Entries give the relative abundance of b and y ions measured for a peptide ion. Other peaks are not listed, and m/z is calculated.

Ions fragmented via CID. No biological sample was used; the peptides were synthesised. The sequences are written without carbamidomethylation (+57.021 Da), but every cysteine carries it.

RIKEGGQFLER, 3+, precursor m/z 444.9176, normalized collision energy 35
175.119 41 y1
199.647 1 b3++
209.126 1 y3++
264.169 7 b4++
270.192 32 b2
282.661 7 y4++
292.679 5 b5++
304.162 28 y2
321.190 3 b6++
346.690 2 y5++
375.201 1 y6++
385.219 10 b7++
398.287 19 b3
403.711 11 y7++
417.246 68 y3
458.754 8 b8++
468.233 2 y8++
515.296 12 b9++
527.330 12 b4
532.280 7 y9++
564.314 100 y4
579.817 32 b10++
584.352 6 b5
588.822 6 y10++
641.373 11 b6
692.373 5 y5
749.394 6 y6
769.432 8 b7
806.416 8 y7
916.500 1 b8
935.458 2 y8
1029.584 1 b9
1063.553 1 y9

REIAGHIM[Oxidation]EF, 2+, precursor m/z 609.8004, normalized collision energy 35
264.150 1 b5++
286.151 3 b2
295.129 1 y2
332.680 22 b6++
375.168 6 y6++
389.222 18 b7++
399.235 6 b3
442.164 20 y3
462.740 71 b8++
467.229 1 y8++
470.272 10 b4
527.261 100 b9++
527.294 100 b5
531.750 1 y9++
555.248 11 y4
664.353 42 b6
692.307 4 y5
749.329 17 y6
777.437 47 b7
820.366 5 y7
924.472 4 b8
933.450 1 y8
1053.515 1 b9
1062.492 1 y9

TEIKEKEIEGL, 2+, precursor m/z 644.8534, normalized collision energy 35
189.123 2 y2
231.098 30 b2
301.163 1 b5++
318.166 5 y3
344.182 8 b3
365.211 1 b6++
409.219 1 y7++
429.732 1 b7++
431.250 4 y4
472.277 6 b4
473.266 15 y8++
486.274 3 b8++
529.808 100 y9++
550.795 29 b9++
560.293 4 y5
579.306 11 b10++
594.330 3 y10++
601.319 14 b5
688.388 18 y6
729.414 8 b6
817.430 41 y7
858.457 8 b7
945.525 37 y8
971.541 26 b8
1058.609 22 y9
1100.583 7 b9
1157.605 1 b10
1187.652 1 y10

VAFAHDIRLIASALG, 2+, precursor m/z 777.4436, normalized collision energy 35
260.160 1 y3
318.181 2 b3
347.193 1 y4
389.218 1 b4
418.230 2 y5
455.748 2 b8++
457.295 1 y9++
512.290 6 b9++
526.277 4 b5
531.314 1 y6
568.832 16 b10++
583.338 4 y11++
604.351 34 b11++
618.857 1 y12++
641.304 14 b6
644.398 1 y7
647.867 41 b12++
683.385 61 b13++
692.391 5 y13++
727.909 2 y14++
739.928 100 b14++
754.388 7 b7
800.499 5 y8
910.489 3 b8
913.583 10 y9
1023.573 5 b9
1028.610 8 y10
1136.657 18 b10
1165.669 7 y11
1207.695 7 b11
1236.706 2 y12
1294.727 1 b12
1365.764 3 b13
1383.774 1 y13
1454.811 1 y14

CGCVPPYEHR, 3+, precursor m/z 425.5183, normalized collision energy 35
156.593 2 y2++
175.119 7 y1
218.059 3 b2
221.114 3 y3++
312.178 8 y2
351.172 5 y5++
378.090 12 b3
399.698 100 y6++
441.220 16 y3
449.233 19 y7++
477.158 31 b4
529.248 11 y8++
550.718 9 b9++
557.759 5 y9++
574.211 21 b5
604.284 18 y4
671.264 3 b6
701.337 29 y5
798.389 6 y6
834.327 1 b7
897.458 1 y7
963.370 1 b8

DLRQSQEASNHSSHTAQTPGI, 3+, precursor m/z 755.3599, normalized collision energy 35
257.143 1 b4++
286.176 27 y3
385.219 1 b3
387.224 7 y4
429.209 1 b7++
456.233 1 y9++
499.749 1 y10++
508.244 1 b9++
513.278 1 b4
515.282 1 y5
565.265 1 b10++
568.278 2 y11++
586.320 1 y6
600.310 1 b5
625.300 1 y12++
633.795 2 b11++
668.816 1 y13++
687.367 3 y7
704.334 2 y14++
720.827 1 b13++
728.369 2 b6
768.856 1 y15++
789.356 5 b14++
824.426 1 y8
839.880 4 b15++
857.411 3 b7
875.399 14 b16++
876.401 3 y17++
911.458 1 y9
928.448 1 b8
939.428 48 b17++
940.430 9 y18++
989.952 100 b18++
998.490 2 y10
1015.480 1 b9
1018.481 1 y19++
1038.478 1 b19++
1066.989 2 b20++
1075.023 1 y20++
1129.523 2 b10
1135.549 1 y11
1249.592 1 y12
1266.582 1 b11
1336.624 1 y13
1353.614 1 b12
1440.646 1 b13
1536.704 1 y15
1577.705 1 b14

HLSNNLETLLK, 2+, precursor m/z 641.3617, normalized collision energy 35
251.150 36 b2
260.197 6 y2
302.189 2 y5++
338.182 4 b3
340.180 2 b6++
373.281 3 y3
452.225 3 b4
455.225 4 b8++
472.774 1 y8++
474.329 15 y4
516.290 2 y9++
566.268 8 b5
568.309 5 b10++
572.832 7 y10++
603.371 16 y5
679.352 4 b6
716.455 3 y6
808.395 12 b7
830.498 6 y7
909.442 7 b8
944.541 11 y8
1022.527 14 b9
1031.573 100 y9
1135.611 18 b10
1144.657 19 y10

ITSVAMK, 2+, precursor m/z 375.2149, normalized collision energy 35
147.113 5 y1
215.139 38 b2
268.149 1 y5++
278.153 1 y2
302.171 3 b3
349.190 5 y3
401.239 1 b4
472.277 3 b5
535.291 100 y5
603.317 4 b6
636.339 33 y6

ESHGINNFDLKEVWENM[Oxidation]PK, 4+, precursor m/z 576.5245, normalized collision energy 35
206.085 1 b4++
217.082 1 b2
244.166 1 y2
253.126 1 y4++
317.647 1 y5++
319.648 1 b6++
354.141 1 b3
376.670 3 b7++
391.201 1 y3
410.687 8 y6++
411.162 3 b4
419.207 4 b11+++
430.557 1 y10+++
450.204 13 b8++
460.221 1 y7++
462.221 2 b12+++
468.899 2 y11+++
495.244 2 b13+++
505.244 9 y4
507.717 6 b9++
517.922 7 y12+++
524.246 2 b5
555.936 6 y13+++
557.271 9 b14+++
564.259 11 b10++
588.790 5 y9++
628.307 1 b11++
631.645 1 y15+++
634.286 13 y5
638.289 2 b6
638.299 2 b16+++
645.332 16 y10++
650.652 1 y16+++
692.828 4 b12++
696.339 3 y17+++
702.845 100 y11++
719.662 2 b18+++
725.349 5 y18+++
742.362 10 b13++
752.332 7 b7
776.379 16 y12++
820.366 5 y6
833.401 3 y13++
835.402 3 b14++
890.422 1 y14++
899.923 1 b15++
919.434 1 y7
975.475 1 y16++
1014.428 1 b9
1030.463 1 b17++
1048.477 1 y8
1078.989 1 b18++
1127.512 1 b10
1176.572 1 y9
1289.656 1 y10